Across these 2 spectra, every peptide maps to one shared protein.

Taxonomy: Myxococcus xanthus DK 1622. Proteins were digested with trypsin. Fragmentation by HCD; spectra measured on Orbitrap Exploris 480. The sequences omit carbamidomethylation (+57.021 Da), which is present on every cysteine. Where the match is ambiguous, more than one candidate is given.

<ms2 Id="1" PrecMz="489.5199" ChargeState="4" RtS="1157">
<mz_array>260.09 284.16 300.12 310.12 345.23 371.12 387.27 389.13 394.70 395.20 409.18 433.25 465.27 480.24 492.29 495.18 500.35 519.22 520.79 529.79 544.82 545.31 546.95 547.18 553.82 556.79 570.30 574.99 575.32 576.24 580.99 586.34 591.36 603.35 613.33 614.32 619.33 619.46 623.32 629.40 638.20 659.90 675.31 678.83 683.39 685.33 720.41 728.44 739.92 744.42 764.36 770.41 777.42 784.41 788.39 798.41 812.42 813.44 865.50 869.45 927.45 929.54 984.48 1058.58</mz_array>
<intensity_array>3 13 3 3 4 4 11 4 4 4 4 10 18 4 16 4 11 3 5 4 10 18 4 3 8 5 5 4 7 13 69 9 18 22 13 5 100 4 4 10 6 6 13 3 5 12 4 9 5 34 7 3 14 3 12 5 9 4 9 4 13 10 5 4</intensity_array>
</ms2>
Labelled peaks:
387.27 y_3 +VLR
500.35 y_4 +I
629.40 y_5 +E
744.42 y_6 +D
929.54 y_8 +GK
465.27 y_8 2+
1058.58 y_9 +E
529.79 y_9 2+
586.34 y_10 2+ +I
580.99 y_15 3+
619.33 y_16 3+ +D
520.79 y_9-H2O 2+
Top candidate: VDGQRVEIEGKDEIVLR
Reliability: 99%
Further peaks fit a co-eluting peptide: SDGEVFLGR, charge 2, m/z 490.25; its peaks: b_3 260.09, y_3 345.23, b_4 389.13, y_4 492.29, y_5 591.36, y_6 720.41, y_7 777.42

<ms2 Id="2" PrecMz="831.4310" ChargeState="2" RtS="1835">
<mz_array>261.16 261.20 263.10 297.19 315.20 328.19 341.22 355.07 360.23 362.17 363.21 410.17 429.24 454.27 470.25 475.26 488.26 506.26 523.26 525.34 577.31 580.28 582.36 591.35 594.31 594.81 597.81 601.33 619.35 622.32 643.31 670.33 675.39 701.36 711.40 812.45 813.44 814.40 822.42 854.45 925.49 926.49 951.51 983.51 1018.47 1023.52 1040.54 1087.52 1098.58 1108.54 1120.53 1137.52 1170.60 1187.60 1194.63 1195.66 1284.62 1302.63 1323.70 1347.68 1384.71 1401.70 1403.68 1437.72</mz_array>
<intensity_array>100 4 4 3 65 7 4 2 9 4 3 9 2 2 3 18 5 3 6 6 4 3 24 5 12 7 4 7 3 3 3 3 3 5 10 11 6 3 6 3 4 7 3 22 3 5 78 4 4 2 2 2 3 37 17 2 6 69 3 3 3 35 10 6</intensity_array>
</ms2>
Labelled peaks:
315.20 y_3 +PAK
525.34 y_5 +PL
582.36 y_6 +G
711.40 y_7 +E
812.45 y_8 +T
926.49 y_9 +N
983.51 y_10 +G
1040.54 y_11 +G
1187.60 y_12 +F
1302.63 y_13 +D
1401.70 y_14 +V
701.36 y_14 2+
261.16 b_2 +FL
360.23 b_3 +V
475.26 b_4 +D
622.32 b_5 +F
1137.52 b_11
297.19 y_3-H2O
1284.62 y_13-H2O
643.31 y_13-NH3 2+
822.42 precursor-H2O 2+
263.10 internal DF
328.19 internal LVD
362.17 internal VDF
Top candidate: FLVDFGGNTEGPLPAK
Reliability: 99%

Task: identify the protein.
DUF6484 domain-containing protein (MXAN_2094, Q1DAK1).

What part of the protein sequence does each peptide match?
FLVDFGGNTEGPLPAK (38-53), VDGQRVEIEGKDEIVLR (122-138).

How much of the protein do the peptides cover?
They cover 33 of 177 residues (19%).